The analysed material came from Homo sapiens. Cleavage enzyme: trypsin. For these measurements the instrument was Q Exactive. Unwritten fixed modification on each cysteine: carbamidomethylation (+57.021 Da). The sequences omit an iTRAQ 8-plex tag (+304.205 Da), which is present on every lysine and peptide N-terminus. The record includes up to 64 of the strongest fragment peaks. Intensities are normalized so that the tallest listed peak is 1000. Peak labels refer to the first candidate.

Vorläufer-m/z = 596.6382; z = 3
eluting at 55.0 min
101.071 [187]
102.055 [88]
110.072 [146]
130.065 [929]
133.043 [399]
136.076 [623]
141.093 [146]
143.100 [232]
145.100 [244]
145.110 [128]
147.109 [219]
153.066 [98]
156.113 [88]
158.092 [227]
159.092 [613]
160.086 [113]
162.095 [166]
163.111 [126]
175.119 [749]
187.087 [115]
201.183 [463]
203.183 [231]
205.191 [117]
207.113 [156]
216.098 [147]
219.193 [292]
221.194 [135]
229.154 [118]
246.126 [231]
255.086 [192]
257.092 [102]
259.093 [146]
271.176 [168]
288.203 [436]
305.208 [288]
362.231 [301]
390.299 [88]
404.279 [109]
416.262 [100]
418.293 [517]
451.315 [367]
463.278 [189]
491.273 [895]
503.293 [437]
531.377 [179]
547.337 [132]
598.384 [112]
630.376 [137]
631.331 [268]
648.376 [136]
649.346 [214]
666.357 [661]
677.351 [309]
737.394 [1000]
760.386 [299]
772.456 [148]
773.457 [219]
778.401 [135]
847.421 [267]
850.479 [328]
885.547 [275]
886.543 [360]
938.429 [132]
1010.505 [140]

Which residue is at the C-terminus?
Arginine, symbol R.

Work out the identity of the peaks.
m/z 175.119: y1
m/z 288.203: y2
m/z 416.262: y3
m/z 503.293: y4
m/z 666.357: y5
m/z 737.394: y6
m/z 850.479: y7
m/z 1010.505: y8
m/z 362.231: b1
m/z 491.273: b2
m/z 677.351: b3
m/z 778.401: b4
m/z 938.429: b5
m/z 158.092: y1-NH3
m/z 271.176: y2-NH3
m/z 760.386: b4-H2O
m/z 463.278: a2
m/z 216.098: internal SQ
m/z 101.071: imm(Q)
m/z 102.055: imm(E)
m/z 133.043: imm(C(cam))
m/z 136.076: imm(Y)
m/z 159.092: imm(W)

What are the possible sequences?
1. GEWTCIAYSQLR: 0.99

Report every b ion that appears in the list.
b1, b2, b3, b4 and b5.

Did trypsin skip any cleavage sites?
No missed cleavages.

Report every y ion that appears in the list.
y1, y2, y3, y4, y5, y6, y7 and y8.